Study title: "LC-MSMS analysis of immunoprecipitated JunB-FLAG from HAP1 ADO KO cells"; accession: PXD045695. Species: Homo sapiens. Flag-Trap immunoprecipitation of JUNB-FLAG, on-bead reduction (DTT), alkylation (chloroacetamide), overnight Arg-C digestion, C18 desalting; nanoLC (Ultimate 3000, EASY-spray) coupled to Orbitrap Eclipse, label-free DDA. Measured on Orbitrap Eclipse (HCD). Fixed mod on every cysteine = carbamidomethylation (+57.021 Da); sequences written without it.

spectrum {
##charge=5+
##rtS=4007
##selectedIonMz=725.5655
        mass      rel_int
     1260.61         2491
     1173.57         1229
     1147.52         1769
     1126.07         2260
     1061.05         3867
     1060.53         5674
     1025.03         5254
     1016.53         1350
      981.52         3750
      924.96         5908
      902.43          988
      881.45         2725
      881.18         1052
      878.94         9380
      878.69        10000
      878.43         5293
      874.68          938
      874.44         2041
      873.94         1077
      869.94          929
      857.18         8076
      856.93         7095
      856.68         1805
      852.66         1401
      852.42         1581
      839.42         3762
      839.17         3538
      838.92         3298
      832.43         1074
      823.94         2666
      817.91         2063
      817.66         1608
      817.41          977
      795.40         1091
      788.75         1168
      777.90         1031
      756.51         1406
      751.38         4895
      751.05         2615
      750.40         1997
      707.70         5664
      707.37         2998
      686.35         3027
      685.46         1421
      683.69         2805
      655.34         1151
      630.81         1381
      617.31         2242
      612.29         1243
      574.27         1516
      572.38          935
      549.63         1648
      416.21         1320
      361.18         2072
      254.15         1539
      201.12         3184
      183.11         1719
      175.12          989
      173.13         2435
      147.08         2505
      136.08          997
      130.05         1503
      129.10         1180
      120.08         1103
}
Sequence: ISASSATRELDELMASLSDFKIQGLEQRADGER (good)
Mods: none | Calculated monoisotopic mass: 3622.7897 Da | Error: +0.4 ppm | Protein: Paxillin (PXN, P49023) | Taxon: Homo sapiens | Measured neutral mass: 3622.791 Da | Stretches of unproven order: I1-S2, A3-L10, D11-E12, I22-E26, Q27-D30, G31-E32
Marked peaks: 175.12 = y1, 361.18 = y3, 416.21 = y7²⁺, 686.35 = y12²⁺, 750.40 = y13²⁺, 823.94 = y14²⁺, 549.63 = y14³⁺, 881.45 = y15²⁺, 924.96 = y16²⁺, 981.52 = y17²⁺, 1025.03 = y18²⁺, 683.69 = y18³⁺, 1060.53 = y19²⁺, 707.37 = y19³⁺, 1126.07 = y20²⁺, 751.05 = y20³⁺, 788.75 = y21³⁺, 201.12 = b2, 1016.53 = b10, 1260.61 = b12, 630.81 = b12²⁺, 183.11 = b2-H2O, 254.15 = b3-H2O, 173.13 = a2, 120.08 = imm. F, 707.70 = y19³⁺ 13C, 751.38 = y20³⁺ 13C